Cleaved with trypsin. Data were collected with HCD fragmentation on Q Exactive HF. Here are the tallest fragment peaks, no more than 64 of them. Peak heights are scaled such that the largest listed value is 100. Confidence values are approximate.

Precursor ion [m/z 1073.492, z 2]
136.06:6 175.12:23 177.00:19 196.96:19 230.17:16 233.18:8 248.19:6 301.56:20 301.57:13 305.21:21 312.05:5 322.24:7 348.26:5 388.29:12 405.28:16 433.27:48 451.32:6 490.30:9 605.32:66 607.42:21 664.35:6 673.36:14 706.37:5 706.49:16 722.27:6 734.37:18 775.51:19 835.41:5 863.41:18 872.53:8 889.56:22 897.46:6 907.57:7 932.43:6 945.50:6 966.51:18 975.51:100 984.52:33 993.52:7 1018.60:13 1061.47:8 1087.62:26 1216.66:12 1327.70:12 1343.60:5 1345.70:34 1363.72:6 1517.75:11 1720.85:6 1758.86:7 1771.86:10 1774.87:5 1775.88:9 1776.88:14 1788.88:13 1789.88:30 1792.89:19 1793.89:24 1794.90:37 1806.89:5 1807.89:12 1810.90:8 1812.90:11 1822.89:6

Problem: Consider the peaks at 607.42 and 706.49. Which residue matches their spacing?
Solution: The distance between the peaks is 99.07, which fits the residue mass of valine (V), 99.07.

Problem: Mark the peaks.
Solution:
- 175.12: y(1)
- 607.42: y(2)
- 706.49: y(3)
- 433.27: b(1)
- 490.30: b(2)
- 605.32: b(3)
- 734.37: b(4)
- 863.41: b(5)
- 775.51: y(4)-H3PO4
- 889.56: y(5)-H3PO4
- 1018.60: y(6)-H3PO4
- 932.43: b(6)-H3PO4
- 1061.47: b(7)-H3PO4
- 405.28: a(1)
- 706.37: a(4)
- 835.41: a(5)
- 305.21: cleaved tag

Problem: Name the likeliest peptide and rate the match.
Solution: [TMTpro]-QGDEES[Phospho]ENS[Phospho]VK[TMTpro]R (confident)

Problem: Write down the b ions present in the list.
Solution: b1, b2, b3, b4 and b5.

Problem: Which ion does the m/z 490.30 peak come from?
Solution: The peak at m/z 490.30 belongs to b(2), i.e. the first 2 residues (QG), charge 1+.

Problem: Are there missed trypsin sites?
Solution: The chain stayed uncut after K11, which makes 1.

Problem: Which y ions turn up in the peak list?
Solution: y1, y2 and y3.